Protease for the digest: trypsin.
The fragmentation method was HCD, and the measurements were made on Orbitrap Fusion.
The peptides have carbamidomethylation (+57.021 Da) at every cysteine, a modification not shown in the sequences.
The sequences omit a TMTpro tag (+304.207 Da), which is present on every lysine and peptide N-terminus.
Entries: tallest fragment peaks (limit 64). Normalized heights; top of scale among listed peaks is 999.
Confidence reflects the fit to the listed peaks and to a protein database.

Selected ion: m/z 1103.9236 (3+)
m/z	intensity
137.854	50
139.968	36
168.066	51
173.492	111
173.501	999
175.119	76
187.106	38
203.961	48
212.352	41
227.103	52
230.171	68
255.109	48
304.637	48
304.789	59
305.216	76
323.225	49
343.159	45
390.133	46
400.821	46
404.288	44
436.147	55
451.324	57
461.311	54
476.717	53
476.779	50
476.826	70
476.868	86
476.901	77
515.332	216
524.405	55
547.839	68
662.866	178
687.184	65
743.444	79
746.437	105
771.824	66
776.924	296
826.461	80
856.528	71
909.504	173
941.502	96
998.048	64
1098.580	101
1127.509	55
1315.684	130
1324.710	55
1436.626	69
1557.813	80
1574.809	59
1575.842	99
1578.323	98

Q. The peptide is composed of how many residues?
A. It contains 23 residues.

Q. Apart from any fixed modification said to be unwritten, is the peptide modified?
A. The answer is no.

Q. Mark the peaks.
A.
ion	m/z
y1 +R	175.119
y4 +QLV	515.332
y6 +LD	743.444
y7 +L	856.528
y11	1315.684
y13 +EL	1557.813
b4++	547.839
b6 +DD	1324.710
b6++	662.866
b8++ +LD	776.924
b9++ +V	826.461
b11++ +TE	941.502
b12++ +L	998.048
b14++ +SN	1098.580
tag ion	305.216

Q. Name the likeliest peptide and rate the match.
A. LEDKDDLDVTELSNEELLDQLVR
Match probability: 99%